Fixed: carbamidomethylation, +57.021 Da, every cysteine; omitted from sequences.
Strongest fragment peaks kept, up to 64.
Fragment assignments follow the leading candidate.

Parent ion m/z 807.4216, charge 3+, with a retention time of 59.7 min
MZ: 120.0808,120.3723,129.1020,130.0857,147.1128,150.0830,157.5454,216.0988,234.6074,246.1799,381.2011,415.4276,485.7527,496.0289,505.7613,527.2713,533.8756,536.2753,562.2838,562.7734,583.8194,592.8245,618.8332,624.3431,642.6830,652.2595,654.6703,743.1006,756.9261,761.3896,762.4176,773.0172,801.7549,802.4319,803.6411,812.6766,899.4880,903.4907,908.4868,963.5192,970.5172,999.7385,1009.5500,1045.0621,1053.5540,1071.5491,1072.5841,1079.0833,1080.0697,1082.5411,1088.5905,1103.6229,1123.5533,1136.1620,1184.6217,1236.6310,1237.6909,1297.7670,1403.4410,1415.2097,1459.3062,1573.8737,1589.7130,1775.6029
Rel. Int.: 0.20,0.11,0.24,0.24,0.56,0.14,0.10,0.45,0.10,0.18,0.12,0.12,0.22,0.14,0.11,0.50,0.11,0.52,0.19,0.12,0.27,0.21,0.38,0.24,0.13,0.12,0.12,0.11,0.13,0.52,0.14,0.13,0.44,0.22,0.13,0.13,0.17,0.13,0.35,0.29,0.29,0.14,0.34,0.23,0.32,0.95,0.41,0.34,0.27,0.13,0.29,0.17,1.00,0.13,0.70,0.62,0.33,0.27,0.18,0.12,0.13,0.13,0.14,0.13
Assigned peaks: 120.0808: F immonium, 129.1020: y1-H2O+, 130.0857: y1-NH3+, 147.1128: y1+, 216.0988: b2+, 246.1799: y2+, 381.2011: y6++, 485.7527: b8++, 527.2713: b9-H2O++, 536.2753: b9++, 562.2838: y9++, 583.8194: b10-H2O++, 592.8245: b10++, 618.8332: y10++, 624.3431: y5+, 761.3896: y6+, 801.7549: precursor-NH3+++, 1071.5491: b9+, 1123.5533: y9+, 1184.6217: b10+, 1236.6310: y10+
Candidate peptides:
1) SQLERNIETIINTFHQYSVK (confidence 0.90)
Calculated monoisotopic mass: 2419.2496 Da; Share of listed intensity explained: 53%; Cleavages seen: 9 of 19; Organism: Homo sapiens; Observed mass: 2419.243 Da; Order taken from the database: S1-Q2, L3-E8, N12-F14, Q16-S18

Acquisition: Origin (species): Homo sapiens. Precursors were fragmented using HCD.